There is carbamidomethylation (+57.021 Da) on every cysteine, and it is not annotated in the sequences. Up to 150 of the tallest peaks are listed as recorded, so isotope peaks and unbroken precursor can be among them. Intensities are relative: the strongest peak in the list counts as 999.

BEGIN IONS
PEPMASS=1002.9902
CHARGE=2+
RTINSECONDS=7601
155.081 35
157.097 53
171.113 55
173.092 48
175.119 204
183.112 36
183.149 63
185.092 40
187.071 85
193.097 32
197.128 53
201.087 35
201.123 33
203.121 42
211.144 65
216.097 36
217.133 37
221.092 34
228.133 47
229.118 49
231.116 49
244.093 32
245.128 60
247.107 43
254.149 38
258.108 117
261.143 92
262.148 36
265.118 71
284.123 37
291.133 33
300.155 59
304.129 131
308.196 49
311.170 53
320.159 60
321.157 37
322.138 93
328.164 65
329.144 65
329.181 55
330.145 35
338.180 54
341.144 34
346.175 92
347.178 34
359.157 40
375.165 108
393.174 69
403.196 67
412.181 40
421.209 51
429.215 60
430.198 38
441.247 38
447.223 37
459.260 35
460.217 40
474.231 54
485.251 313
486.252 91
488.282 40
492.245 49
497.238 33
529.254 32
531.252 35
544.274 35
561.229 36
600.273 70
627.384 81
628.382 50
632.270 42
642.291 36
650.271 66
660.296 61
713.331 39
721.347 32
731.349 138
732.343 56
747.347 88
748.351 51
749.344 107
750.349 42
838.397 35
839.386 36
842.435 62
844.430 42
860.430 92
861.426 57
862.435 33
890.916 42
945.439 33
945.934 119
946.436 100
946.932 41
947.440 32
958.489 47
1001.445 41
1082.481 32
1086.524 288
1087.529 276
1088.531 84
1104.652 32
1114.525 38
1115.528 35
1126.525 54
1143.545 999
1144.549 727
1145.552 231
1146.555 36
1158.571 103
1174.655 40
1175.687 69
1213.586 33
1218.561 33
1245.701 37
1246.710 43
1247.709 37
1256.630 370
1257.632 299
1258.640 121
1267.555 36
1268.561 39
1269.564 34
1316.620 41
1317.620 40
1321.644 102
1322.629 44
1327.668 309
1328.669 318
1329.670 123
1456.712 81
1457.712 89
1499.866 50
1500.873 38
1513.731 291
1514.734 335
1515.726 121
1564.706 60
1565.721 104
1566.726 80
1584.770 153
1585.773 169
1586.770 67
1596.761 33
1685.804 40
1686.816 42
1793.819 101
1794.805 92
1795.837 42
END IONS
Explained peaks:
m/z 155.081: int(GP)
m/z 157.097: b2
m/z 171.113: int(IG)
m/z 173.092: int(TA)
m/z 175.119: y1
m/z 187.071: int(GE)
m/z 193.097: int(GY-CO)
m/z 201.087: int(EA)
m/z 221.092: int(GY)
m/z 247.107: int(YT-H2O)
m/z 258.108: int(AGE)
m/z 265.118: int(YT)
m/z 284.123: int(GPE)
m/z 304.129: int(GYT-H2O)
m/z 320.159: b3
m/z 321.157: y2-NH3
m/z 322.138: int(GYT)
m/z 329.144: int(AGEA)
m/z 338.180: y2
m/z 359.157: int(TAGE)
m/z 393.174: int(GYTA)
m/z 403.196: b4-H2O
m/z 421.209: b4
m/z 474.231: b5-H2O
m/z 485.251: y3
m/z 486.252: y3 iso1
m/z 492.245: b5
m/z 531.252: b6-H2O
m/z 600.273: y4
m/z 660.296: b7-H2O
m/z 721.347: a8
m/z 747.347: y5
m/z 748.351: y5 iso1
m/z 749.344: b8
m/z 750.349: b8 iso1
m/z 860.430: y6
m/z 861.426: y6 iso1
m/z 862.435: y6 iso2
m/z 1086.524: y8
m/z 1087.529: y8 iso1
m/z 1088.531: y8 iso2
m/z 1126.525: y9-NH3
m/z 1143.545: y9
m/z 1144.549: y9 iso1
m/z 1145.552: y9 iso2
m/z 1146.555: y9 iso3
m/z 1256.630: y10
m/z 1257.632: y10 iso1
m/z 1258.640: y10 iso2
m/z 1327.668: y11
m/z 1328.669: y11 iso1
m/z 1329.670: y11 iso2
m/z 1456.712: y12
m/z 1457.712: y12 iso1
m/z 1513.731: y13
m/z 1514.734: y13 iso1
m/z 1515.726: y13 iso2
m/z 1584.770: y14
m/z 1585.773: y14 iso1
m/z 1586.770: y14 iso2
m/z 1685.804: y15
m/z 1686.816: y15 iso1
Likeliest peptide: VGYTAGEAIGPEIFDFYR 99%
Elemental formula: C94H133N21O28; Theoretical neutral mass: 2003.9629 Da; Explained intensity: 65%; Cleavages seen: 15 of 17; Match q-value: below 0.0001; Source protein: AMP-binding enzyme (SPO3296, Q5LNB6); Observed mass: 2003.966 Da

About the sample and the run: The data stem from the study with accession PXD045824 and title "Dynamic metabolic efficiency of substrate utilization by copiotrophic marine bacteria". Species listed for the study: Alteromonas macleodii and Ruegeria pomeroyi DSS-3. The protease here was trypsin. Instrument: Orbitrap Fusion.